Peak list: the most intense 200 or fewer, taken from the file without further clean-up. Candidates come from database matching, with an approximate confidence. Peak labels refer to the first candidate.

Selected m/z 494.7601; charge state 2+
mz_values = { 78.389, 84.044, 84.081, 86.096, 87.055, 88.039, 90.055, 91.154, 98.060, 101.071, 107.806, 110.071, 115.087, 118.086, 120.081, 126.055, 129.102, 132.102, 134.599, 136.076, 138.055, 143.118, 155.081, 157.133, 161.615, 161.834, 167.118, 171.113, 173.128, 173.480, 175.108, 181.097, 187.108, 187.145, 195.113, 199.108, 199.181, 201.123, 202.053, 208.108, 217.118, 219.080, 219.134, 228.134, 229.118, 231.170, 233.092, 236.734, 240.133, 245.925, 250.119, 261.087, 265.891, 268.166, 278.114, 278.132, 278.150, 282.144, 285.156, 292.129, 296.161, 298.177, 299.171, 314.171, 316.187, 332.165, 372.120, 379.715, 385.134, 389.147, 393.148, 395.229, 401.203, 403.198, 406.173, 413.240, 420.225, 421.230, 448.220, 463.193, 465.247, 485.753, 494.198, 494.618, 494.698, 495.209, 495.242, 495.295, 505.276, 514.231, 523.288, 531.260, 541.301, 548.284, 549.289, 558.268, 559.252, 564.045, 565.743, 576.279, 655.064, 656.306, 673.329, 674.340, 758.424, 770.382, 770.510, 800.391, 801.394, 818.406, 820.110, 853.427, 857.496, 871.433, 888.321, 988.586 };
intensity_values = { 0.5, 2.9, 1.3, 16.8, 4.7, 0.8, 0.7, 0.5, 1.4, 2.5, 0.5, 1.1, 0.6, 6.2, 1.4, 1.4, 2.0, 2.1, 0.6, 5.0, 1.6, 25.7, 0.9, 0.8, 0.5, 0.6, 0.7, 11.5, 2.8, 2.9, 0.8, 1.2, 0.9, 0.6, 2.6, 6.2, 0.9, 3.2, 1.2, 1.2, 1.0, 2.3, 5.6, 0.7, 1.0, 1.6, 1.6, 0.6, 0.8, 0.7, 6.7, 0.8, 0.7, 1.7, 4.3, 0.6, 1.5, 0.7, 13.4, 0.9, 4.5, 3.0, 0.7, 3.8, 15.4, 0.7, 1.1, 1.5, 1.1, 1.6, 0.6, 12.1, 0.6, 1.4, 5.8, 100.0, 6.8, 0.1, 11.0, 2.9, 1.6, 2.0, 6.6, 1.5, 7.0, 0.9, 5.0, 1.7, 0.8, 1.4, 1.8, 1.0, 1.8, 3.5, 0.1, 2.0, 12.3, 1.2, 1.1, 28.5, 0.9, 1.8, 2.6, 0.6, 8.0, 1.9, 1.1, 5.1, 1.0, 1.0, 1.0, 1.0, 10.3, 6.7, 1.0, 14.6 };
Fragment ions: [(118.086, "y1 +V"), (219.134, "y2 +T"), (316.187, "y3 +P"), (413.240, "y4 +P"), (541.301, "y5 +Q"), (818.406, "y7 +NY"), (171.113, "b2 +GI"), (285.156, "b3 +N"), (448.220, "b4 +Y"), (576.279, "b5 +Q"), (673.329, "b6 +P"), (770.382, "b7 +P"), (871.433, "b8 +T"), (201.123, "y2-H2O"), (298.177, "y3-H2O"), (395.229, "y4-H2O"), (523.288, "y5-H2O"), (800.391, "y7-H2O"), (558.268, "b5-H2O"), (559.252, "b5-NH3"), (656.306, "b6-NH3"), (853.427, "b8-H2O"), (143.118, "a2"), (420.225, "a4"), (548.284, "a5"), (485.753, "p-H2O²⁺"), (167.118, "int(PP-CO)"), (181.097, "int(PT-H2O)"), (195.113, "int(PP)"), (199.108, "int(PT)"), (228.134, "int(IN)"), (250.119, "int(NY-CO)"), (278.114, "int(NY)"), (278.150, "int(PPT-H2O)"), (292.129, "int(YQ)"), (296.161, "int(PPT)"), (406.173, "int(NYQ)"), (84.044, "immonium Q-NH3"), (86.096, "immonium L/I"), (87.055, "immonium N"), (101.071, "immonium Q"), (136.076, "immonium Y"), (421.230, "a4 iso1"), (549.289, "a5 iso1"), (801.394, "y7-H2O iso1")]
Proposed peptide: GINYQPPTV (confidence 0.99)
PTMs: none
Theoretical neutral mass: 987.5025 Da
Precursor error: +3.1 ppm
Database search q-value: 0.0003

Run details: Taxonomy: Homo sapiens. Sample details: run type: fraction series; strain: SK-N-MC expressing HLA-A*02:01; material: cells; health: Ewing sarcoma; treatment: untreated; extract: HLA class I peptides (bb7.2 immunoprecipitation); fraction: 6. Digestion enzyme: none used. Instrument = Orbitrap Fusion.